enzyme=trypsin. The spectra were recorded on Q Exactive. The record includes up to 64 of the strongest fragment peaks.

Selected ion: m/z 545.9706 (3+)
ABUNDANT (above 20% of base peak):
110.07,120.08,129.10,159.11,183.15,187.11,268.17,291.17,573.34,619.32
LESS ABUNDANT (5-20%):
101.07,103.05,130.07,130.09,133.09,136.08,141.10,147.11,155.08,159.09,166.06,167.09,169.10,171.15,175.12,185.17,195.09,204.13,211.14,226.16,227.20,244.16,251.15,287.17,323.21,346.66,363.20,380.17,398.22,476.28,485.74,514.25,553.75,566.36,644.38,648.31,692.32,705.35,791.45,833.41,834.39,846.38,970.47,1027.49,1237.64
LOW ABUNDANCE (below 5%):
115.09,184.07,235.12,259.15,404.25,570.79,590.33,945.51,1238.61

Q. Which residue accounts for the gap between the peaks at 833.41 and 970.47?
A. gap=137.06; residue=histidine (H); residue mass=137.06

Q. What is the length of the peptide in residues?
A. Its length is 15 residues.

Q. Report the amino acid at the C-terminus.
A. Lysine, symbol K.

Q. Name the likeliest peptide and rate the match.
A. VSVLPIGHQDWLSGK
Estimated confidence: 0.90
Other contenders: none in contention

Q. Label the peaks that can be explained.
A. 101.07 imm. Q | 110.07 imm. H | 129.10 y1-H2O | 130.09 y1-NH3 | 147.11 y1 | 159.09 imm. W | 159.11 a2 | 169.10 b2-H2O | 187.11 b2 | 204.13 y2 | 268.17 b3-H2O | 291.17 y3 | 404.25 y4 | 485.74 y8^2 | 514.25 y9^2 | 570.79 y10^2 | 590.33 y5 | 619.32 y11^2 | 648.31 internal PIGHQD | 833.41 y7 | 970.47 y8 | 1027.49 y9 | 1237.64 y11

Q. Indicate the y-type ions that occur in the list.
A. y1, y2, y3, y4, y5, y7, y8, y9, y10 and y11.

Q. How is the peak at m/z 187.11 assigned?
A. At m/z 187.11: b2, corresponding to the first 2 residues (VS), charge 1+.